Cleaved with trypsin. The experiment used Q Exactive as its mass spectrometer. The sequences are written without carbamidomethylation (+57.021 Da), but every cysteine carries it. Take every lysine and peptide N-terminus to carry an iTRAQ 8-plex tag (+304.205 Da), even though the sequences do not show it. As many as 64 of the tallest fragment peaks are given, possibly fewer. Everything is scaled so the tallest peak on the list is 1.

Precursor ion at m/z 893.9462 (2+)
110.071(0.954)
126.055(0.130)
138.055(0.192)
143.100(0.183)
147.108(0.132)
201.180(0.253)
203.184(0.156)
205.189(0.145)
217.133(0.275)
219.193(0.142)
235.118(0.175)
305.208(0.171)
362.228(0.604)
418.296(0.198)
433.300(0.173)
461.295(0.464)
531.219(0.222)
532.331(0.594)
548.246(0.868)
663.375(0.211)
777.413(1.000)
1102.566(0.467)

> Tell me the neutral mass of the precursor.
M = (m/z − 1.00728) × 2 = 1785.878 Da.

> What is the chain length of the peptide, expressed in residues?
Length: 15 residues.

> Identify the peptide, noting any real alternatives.
1. GVAMNPVEHPFGGGN (very strong, 99%)

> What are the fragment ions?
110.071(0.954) Imm-H
126.055(0.130) ?
138.055(0.192) ?
143.100(0.183) ?
147.108(0.132) ?
201.180(0.253) ?
203.184(0.156) ?
205.189(0.145) ?
217.133(0.275) ?
219.193(0.142) ?
235.118(0.175) ?
305.208(0.171) tag ion
362.228(0.604) b1
418.296(0.198) ?
433.300(0.173) a2
461.295(0.464) b2
531.219(0.222) y6-NH3
532.331(0.594) b3
548.246(0.868) y6
663.375(0.211) b4
777.413(1.000) b5
1102.566(0.467) b8

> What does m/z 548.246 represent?
The peak at m/z 548.246 belongs to y6, i.e. the last 6 residues (PFGGGN), charge 1+.

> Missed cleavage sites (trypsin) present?
No.